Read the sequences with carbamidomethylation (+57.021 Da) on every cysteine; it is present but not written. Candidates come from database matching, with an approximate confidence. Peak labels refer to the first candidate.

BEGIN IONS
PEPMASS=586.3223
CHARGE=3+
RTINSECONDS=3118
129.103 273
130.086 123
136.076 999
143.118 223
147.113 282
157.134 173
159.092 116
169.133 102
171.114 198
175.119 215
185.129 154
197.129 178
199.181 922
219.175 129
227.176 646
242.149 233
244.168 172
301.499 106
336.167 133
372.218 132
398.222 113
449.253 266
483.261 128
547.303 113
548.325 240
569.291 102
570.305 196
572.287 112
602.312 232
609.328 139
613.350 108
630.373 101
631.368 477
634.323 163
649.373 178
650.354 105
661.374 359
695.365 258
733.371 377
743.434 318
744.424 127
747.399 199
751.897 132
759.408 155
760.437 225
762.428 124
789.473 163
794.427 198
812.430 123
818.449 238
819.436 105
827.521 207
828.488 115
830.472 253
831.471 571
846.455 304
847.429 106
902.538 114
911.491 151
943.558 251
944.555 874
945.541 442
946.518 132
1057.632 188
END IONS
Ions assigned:
ion	m/z
y1	147.113
y4	483.261
y5	570.305
y6	733.371
y7	846.455
b3	336.167
b4	449.253
b5	548.325
b6	649.373
b7	812.430
b8	911.491
y1-18	129.103
y1-17	130.086
b6-18	631.368
b7-18	794.427
Imm-Y	136.076
Best match: (+27.99)-LHGLVTYVIYSHAQK
Certainty: 85%
Could also be: none
Mods: formylation on the N-terminus | Formula: C82H125N21O22 | Calculated monoisotopic mass: 1755.9308 Da | Precursor error: +8.1 ppm | Explained intensity: 29% | Backbone bonds with an ion: 10 of 14 | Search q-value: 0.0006 | Protein match: Glycine N-acyltransferase (GLYAT, Q6IB77) | Measured neutral mass: 1755.945 Da | Stretches of unproven order: L1-G3, H12-Q14

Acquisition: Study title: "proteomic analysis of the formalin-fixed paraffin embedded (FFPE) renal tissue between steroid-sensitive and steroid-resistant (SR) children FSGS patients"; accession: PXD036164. This one is from Homo sapiens. Recorded for this sample: material: kidney biopsy, formalin-fixed paraffin-embedded; clinical group: focal segmental glomerulosclerosis (children). Digestion was done with trypsin. Note that the data were acquired on Q Exactive HF with HCD fragmentation.